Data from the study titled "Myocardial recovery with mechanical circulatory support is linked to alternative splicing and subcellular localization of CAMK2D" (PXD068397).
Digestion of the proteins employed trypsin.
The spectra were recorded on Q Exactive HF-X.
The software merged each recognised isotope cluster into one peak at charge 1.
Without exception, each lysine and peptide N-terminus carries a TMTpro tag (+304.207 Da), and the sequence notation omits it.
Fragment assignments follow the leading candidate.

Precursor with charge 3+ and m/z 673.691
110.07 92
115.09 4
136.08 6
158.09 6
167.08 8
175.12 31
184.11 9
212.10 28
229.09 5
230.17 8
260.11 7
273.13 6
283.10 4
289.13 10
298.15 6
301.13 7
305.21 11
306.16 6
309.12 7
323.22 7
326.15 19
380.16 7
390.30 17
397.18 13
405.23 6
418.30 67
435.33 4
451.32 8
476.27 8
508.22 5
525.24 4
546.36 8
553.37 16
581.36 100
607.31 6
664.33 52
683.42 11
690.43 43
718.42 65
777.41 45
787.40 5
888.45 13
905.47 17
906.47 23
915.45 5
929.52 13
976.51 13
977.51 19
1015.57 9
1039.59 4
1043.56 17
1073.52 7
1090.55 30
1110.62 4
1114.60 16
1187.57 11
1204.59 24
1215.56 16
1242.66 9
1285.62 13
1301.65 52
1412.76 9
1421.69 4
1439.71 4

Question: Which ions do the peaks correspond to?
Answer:
- 110.07: imm. H
- 136.08: imm. Y
- 158.09: y1-NH3
- 175.12: y1
- 184.11: int(PN-CO)
- 212.10: int(PN)
- 229.09: int(NN)
- 260.11: int(GMA)
- 273.13: int(YH-CO)
- 289.13: y2-NH3
- 301.13: int(YH)
- 305.21: whole tag
- 306.16: y2
- 326.15: int(PNN)
- 390.30: a1
- 397.18: int(PNNA)
- 405.23: y3
- 418.30: b1
- 476.27: y4
- 525.24: int(PNNAQ)
- 553.37: a2
- 581.36: b2
- 607.31: y5
- 664.33: y6
- 690.43: a3
- 718.42: b3
- 777.41: y7
- 888.45: y8-NH3
- 905.47: y8
- 929.52: b5
- 976.51: y9
- 1015.57: a6
- 1043.56: b6
- 1073.52: y10-NH3
- 1090.55: y10
- 1114.60: b7
- 1187.57: y11-NH3
- 1204.59: y11
- 1242.66: b8
- 1301.65: y12
- 1412.76: b10

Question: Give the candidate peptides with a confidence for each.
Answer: LYHPNNAQLGMAVMR (high)

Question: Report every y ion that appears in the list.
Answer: y1, y2, y3, y4, y5, y6, y7, y8, y9, y10, y11 and y12.